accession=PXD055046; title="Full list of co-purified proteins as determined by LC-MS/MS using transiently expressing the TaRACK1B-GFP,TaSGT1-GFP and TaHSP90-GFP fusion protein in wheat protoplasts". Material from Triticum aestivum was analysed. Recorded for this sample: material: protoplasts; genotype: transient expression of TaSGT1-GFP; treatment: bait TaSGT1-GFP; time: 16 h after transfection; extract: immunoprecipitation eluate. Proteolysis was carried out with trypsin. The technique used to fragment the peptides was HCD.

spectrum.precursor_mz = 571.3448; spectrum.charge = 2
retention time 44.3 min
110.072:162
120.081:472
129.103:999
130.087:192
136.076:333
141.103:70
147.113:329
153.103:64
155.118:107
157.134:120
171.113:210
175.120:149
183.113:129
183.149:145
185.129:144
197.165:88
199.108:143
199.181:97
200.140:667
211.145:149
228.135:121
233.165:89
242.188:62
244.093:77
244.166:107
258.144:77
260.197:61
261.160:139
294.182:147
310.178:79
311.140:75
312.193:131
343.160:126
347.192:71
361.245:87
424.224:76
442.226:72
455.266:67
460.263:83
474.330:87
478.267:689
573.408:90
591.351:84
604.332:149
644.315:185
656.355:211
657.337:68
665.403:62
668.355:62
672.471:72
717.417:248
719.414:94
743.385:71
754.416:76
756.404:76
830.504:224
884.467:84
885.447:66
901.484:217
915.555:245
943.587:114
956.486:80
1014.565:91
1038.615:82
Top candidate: TPLIISGLAEK (99%)
Chemical formula: C52H92N12O16
Calculated monoisotopic mass: 1140.6754 Da
Precursor mass error: -0.3 ppm
Share of listed intensity explained: 30%
Bonds covered: 6 of 10
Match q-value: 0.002
Measured neutral mass: 1140.675 Da
Marked peaks:
y1-H2O 129.103
y1 147.113
y7 717.417
y8 830.504
a2 171.113
y1-NH3 130.087
y6 604.332
b3-H2O 294.182
b2 199.108
b3 312.193
y9 943.587
y2-H2O 258.144
y3 347.192